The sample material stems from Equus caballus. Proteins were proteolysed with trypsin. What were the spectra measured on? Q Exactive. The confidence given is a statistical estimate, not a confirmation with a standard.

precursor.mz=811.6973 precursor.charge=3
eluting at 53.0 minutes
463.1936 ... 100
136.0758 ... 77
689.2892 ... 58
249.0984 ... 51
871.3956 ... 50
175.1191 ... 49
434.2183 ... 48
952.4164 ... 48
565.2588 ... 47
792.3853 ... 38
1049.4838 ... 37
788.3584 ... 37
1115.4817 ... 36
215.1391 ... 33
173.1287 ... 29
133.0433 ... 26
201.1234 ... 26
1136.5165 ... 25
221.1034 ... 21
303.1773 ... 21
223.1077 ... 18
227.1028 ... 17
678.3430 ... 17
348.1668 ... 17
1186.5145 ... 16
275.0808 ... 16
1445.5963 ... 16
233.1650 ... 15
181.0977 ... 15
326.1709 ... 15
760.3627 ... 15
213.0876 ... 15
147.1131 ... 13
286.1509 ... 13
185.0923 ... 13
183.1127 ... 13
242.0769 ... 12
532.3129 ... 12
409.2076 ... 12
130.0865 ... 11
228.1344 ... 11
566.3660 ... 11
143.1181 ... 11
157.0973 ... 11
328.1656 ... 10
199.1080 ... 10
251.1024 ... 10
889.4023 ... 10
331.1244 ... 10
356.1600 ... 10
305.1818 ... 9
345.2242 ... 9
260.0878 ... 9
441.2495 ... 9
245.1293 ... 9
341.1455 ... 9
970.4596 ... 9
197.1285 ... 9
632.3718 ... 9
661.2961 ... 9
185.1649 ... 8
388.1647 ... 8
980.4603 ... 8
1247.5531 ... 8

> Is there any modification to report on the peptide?
Yes; cyclisation to pyroglutamate on the N-terminus and carbamidomethylation on C15.

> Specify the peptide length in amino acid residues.
A total of 21 residues.

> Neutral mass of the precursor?
2432.070 Da, where the mass equals 3 times (m/z − 1.00728).

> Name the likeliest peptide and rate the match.
(pyro)-QHVDPEVTVGSDAYC(cam)NLMMQR
Estimated confidence: 99%

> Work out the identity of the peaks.
175.1191 = y1; 303.1773 = y2; 434.2183 = y3; 565.2588 = y4; 678.3430 = y5; 792.3853 = y6; 952.4164 = y7; 1115.4817 = y8; 1186.5145 = y9; 1445.5963 = y12; 249.0984 = b2; 348.1668 = b3; 463.1936 = b4; 689.2892 = b6; 788.3584 = b7; 889.4023 = b8; 1247.5531 = b12; 286.1509 = y2-17; 871.3956 = b8-18; 970.4596 = b9-18; 221.1034 = a2; 661.2961 = a6; 760.3627 = a7; 157.0973 = VG internal; 173.1287 = VT-28 internal; 183.1127 = VT-18 internal; 185.0923 = DP-28 internal; 199.1080 = PE-28 internal; 201.1234 = VT internal; 213.0876 = DP internal; 227.1028 = PE internal; 228.1344 = NL internal; 242.0769 = GSD-18 internal; 260.0878 = GSD internal; 275.0808 = C(cam)N internal; 326.1709 = PEV internal; 331.1244 = GSDA internal; 388.1647 = C(cam)NL internal; 133.0433 = C(cam) immonium; 136.0758 = Y immonium

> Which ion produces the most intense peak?
What appears at m/z 463.1936 is b4, namely the first 4 residues (QHVD), charge 1+.